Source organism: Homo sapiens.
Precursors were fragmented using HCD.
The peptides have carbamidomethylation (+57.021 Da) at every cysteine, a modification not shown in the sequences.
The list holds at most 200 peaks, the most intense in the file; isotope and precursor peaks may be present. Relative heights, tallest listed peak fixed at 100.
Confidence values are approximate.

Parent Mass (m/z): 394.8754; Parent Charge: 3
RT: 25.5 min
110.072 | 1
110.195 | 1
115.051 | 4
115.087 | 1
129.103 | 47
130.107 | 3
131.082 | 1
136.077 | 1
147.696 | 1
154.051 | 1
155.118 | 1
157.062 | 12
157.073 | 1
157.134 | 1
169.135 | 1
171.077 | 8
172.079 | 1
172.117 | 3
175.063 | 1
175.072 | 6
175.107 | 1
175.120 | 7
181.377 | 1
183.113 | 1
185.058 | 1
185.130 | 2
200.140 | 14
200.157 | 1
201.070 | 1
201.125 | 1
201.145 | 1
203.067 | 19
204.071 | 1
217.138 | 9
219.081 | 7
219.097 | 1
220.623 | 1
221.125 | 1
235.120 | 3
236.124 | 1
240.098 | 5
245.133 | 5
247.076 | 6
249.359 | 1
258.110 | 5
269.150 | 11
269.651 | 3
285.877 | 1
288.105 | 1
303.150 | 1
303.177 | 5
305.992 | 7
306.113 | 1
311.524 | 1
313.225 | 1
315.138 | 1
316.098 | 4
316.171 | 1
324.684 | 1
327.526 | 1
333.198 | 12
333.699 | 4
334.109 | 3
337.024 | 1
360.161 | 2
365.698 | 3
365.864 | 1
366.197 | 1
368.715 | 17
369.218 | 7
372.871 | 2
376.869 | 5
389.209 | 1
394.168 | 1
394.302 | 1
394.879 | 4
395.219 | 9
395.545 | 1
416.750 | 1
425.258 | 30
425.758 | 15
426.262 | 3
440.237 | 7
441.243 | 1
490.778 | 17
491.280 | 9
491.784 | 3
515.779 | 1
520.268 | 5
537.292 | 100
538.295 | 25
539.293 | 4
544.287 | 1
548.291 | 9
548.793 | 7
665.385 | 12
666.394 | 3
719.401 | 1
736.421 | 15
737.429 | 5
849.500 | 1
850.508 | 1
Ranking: {"SDMLAKPHQR": 0.99}
Molecular formula: C49H83N17O15S
Theoretical neutral mass: 1181.5975 Da
Explained intensity: 75%
From protein: Pleckstrin homology domain-containing family G member 5 (PLEKHG5, O94827)
Location: 478-487
Precursor neutral mass: 1181.604 Da
Assigned peaks: y1 = 175.120, y2 = 303.177, y3 = 440.237, y3++ = 220.623, y4 = 537.292, y4++ = 269.150, y5 = 665.385, y5++ = 333.198, y6 = 736.421, y6++ = 368.715, y7 = 849.500, y7++ = 425.258, y8++ = 490.778, y9++ = 548.291, y9+++ = 365.864, b2 = 203.067, b3 = 334.109, y4-NH3 = 520.268, y5-NH3++ = 324.684, y6-NH3 = 719.401, b2-H2O = 185.058, b3-H2O = 316.098, a2 = 175.072, a3 = 306.113, LA-CO internal = 157.134, LA internal = 185.130, AK internal = 200.140, ML-CO internal = 217.138, DM-CO internal = 219.081, PH internal = 235.120, ML internal = 245.133, DM internal = 247.076, LAK internal = 313.225, MLA internal = 316.171, DML internal = 360.161, imm. H = 110.072, b2 isotope = 204.071, y3++ isotope = 221.125, PH internal isotope = 236.124, y4++ isotope = 269.651, y5++ isotope = 333.699, y9+++ isotope = 366.197, y6++ isotope = 369.218, y7++ isotope = 425.758, y7++ 2nd isotope = 426.262, y3 isotope = 441.243, y8++ isotope = 491.280, y8++ 2nd isotope = 491.784, y4 isotope = 538.295, y4 2nd isotope = 539.293, y9++ isotope = 548.793, y5 isotope = 666.394, y6 isotope = 737.429, y7 isotope = 850.508